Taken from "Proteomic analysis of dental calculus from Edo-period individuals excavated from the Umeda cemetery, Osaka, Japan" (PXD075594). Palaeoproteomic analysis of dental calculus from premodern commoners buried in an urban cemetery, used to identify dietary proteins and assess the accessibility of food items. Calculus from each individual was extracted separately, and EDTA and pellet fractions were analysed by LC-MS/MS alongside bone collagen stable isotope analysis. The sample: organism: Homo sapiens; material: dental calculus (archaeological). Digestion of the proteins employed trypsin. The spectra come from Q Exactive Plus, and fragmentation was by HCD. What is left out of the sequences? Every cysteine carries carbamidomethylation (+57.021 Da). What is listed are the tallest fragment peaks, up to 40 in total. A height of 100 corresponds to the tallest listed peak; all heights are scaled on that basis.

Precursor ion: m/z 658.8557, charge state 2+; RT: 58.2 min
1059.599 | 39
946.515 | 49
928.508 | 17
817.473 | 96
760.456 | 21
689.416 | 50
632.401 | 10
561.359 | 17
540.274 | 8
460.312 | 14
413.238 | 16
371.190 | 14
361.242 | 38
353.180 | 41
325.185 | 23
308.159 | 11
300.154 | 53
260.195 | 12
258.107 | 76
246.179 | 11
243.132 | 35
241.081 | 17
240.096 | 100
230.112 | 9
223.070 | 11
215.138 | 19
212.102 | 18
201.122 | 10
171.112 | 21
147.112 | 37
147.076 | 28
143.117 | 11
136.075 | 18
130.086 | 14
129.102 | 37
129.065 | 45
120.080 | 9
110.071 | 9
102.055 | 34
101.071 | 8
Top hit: EQLEGAGATVTLK, probability 0.99
PTMs: none; Calculated mass: 1315.6983 Da; Bond coverage: 11 of 12; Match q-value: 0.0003; Residues the ladder does not order: E1-Q2
Fragment ions:
147.112	y(1)
260.195	y(2)
361.242	y(3)
460.312	y(4)
561.359	y(5)
632.401	y(6)
689.416	y(7)
760.456	y(8)
817.473	y(9)
946.515	y(10)
1059.599	y(11)
258.107	b(2)
371.190	b(3)
129.102	y(1)-H2O
130.086	y(1)-NH3
928.508	y(10)-H2O
240.096	b(2)-H2O
241.081	b(2)-NH3
353.180	b(3)-H2O
102.055	a(1)
230.112	a(2)
129.065	internal GA
201.122	internal TV
215.138	internal TL
243.132	internal LE
300.154	internal LEG
101.071	immonium Q